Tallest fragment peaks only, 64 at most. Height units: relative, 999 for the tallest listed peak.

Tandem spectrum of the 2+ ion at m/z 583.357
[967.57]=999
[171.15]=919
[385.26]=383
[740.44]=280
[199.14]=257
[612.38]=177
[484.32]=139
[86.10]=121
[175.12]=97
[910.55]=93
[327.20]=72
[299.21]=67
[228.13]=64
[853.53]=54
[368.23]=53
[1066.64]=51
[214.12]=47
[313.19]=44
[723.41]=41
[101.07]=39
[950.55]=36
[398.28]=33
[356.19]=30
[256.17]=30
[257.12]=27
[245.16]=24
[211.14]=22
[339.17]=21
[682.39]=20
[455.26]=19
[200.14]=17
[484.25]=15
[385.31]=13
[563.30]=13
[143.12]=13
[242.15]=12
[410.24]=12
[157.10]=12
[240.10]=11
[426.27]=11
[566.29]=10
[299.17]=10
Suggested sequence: VVGGLQQVPLR
Certainty: confident
Next best: nothing close
Modified residues: none; Formula: C52H92N16O14; Share of listed intensity explained: 95%; Observed mass: 1164.699 Da
Ions assigned:
mz,ion
175.12,y1
385.26,y3
484.32,y4
612.38,y5
740.44,y6
853.53,y7
910.55,y8
967.57,y9
1066.64,y10
199.14,b2
256.17,b3
313.19,b4
426.27,b5
682.39,b7
368.23,y3-NH3
723.41,y6-NH3
950.55,y9-NH3
171.15,a2
398.28,a5
157.10,internal VG
200.14,internal QV-CO
211.14,internal PL
214.12,internal VGG
228.13,internal QV
242.15,internal LQ
257.12,internal QQ
299.17,internal GLQ
327.20,internal VGGL
356.19,internal QQV
86.10,imm. L/I
101.07,imm. Q

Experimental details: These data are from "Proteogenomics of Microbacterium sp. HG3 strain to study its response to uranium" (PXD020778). Sample species: Microbacterium sp. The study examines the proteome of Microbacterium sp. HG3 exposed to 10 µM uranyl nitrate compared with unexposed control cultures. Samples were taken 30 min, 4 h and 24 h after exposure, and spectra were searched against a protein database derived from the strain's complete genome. Sample conditions: strain: HG3. The protease here was trypsin. Measurements were performed with Q Exactive HF as the instrument.